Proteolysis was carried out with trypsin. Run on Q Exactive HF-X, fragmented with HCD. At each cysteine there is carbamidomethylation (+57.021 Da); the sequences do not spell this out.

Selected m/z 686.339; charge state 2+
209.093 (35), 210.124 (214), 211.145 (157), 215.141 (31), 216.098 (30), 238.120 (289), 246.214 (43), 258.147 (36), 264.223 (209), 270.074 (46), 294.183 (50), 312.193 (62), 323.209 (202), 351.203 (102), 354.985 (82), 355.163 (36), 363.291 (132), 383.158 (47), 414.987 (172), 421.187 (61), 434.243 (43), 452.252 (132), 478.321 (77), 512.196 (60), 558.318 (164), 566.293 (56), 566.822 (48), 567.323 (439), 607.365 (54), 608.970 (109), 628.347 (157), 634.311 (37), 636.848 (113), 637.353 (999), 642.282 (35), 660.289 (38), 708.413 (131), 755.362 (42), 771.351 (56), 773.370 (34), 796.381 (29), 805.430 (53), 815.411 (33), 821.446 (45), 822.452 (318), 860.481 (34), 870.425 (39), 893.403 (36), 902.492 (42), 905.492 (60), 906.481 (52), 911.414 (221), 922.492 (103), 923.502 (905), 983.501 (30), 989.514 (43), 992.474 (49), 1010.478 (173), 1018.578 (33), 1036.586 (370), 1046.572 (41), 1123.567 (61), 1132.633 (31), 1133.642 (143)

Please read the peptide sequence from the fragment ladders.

The precursor ion (m/z 686.339, charge 2+) has a neutral mass of 1370.663 Da.

From a start of water plus a proton (19.018), the y ions read from the C-terminal end:
y? 264.223: +245.205 = a gap of unknown composition
y? 363.291: +99.068 = V
y? 478.321: +115.030 = D
y? 607.365: +129.044 = E
y? 708.413: +101.048 = T
y? 822.452: +114.039 = N
y? 923.502: +101.050 = T
y? 1036.586: +113.084 = L/I
y? 1133.642: +97.056 = P
Difference between MH+ and the last y ion: 238.03 = a gap of unknown composition

Putting the steps together: <gap 238.03>PLTNTEDV<gap 245.205>. This is not a full sequence. Read L as L or I.

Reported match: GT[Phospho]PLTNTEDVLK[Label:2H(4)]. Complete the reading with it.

GT[Phospho] accounts for the 238.03 gap (calc. 238.035).
LK[Label:2H(4)] accounts for the 245.205 gap (calc. 245.204).
Whole peptide: calculated 1370.663 Da, measured 1370.663.

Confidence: 99%
Fragment matches: 211.145 int PL, 215.141 int LT, 216.098 int TN, 238.120 b3-H3PO4, 246.214 y2-H2O, 264.223 y2, 294.183 int PLT-H2O, 312.193 int PLT, 351.203 b4-H3PO4, 363.291 y3, 452.252 b5-H3PO4, 478.321 y4, 558.318 y10-H2O++, 566.293 b6-H3PO4, 567.323 y10++, 607.365 y5, 637.353 precursor-H3PO4++, 708.413 y6, 796.381 b8-H3PO4, 805.430 y7-NH3, 822.452 y7, 905.492 y8-H2O, 906.481 y8-NH3, 911.414 b9-H3PO4, 923.502 y8, 1010.478 b10-H3PO4, 1018.578 y9-H2O, 1036.586 y9, 1123.567 b11-H3PO4, 1133.642 y10